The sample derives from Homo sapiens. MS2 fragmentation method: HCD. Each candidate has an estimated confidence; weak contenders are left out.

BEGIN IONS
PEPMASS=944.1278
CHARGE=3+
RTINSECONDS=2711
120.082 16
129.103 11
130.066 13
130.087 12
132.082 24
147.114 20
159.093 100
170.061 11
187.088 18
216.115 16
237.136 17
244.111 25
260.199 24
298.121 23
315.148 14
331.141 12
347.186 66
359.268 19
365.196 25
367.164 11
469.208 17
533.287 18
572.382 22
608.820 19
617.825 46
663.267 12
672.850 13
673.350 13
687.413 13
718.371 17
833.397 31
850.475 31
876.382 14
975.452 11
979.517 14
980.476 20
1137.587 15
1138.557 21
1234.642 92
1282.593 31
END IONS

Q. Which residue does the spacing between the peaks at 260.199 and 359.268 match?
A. That is a gap of 99.069, so it matches valine (V) (residue mass 99.068).

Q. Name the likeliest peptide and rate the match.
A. HVQPAGQDFSASGWQPGTEYDNVVLK
Probability: 99%

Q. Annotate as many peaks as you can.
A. immonium F (120.082), y1-H2O (129.103), y1-NH3 (130.087), y1 (147.114), immonium W (159.093), int. GW-CO (216.115), b2 (237.136), int. GW (244.111), y2 (260.199), int. WQ (315.148), int. SGW (331.141), b3-H2O (347.186), y3 (359.268), b3 (365.196), int. PAGQD (469.208), b5 (533.287), y5 (572.382), y11-H2O++ (608.820), y11++ (617.825), int. PGTEYD (663.267), y12-H2O++ (672.850), y12-H2O++ iso1 (673.350), y6 (687.413), b7 (718.371), b8 (833.397), y7 (850.475), y8 (979.517), b9 (980.476), y10 (1137.587), y11 (1234.642), b13 (1282.593)

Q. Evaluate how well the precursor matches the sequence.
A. The calculated m/z equals 944.1192; accordingly, the error equals +9.1 ppm.

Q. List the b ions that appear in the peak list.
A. b2, b3, b5, b7, b8, b9 and b13.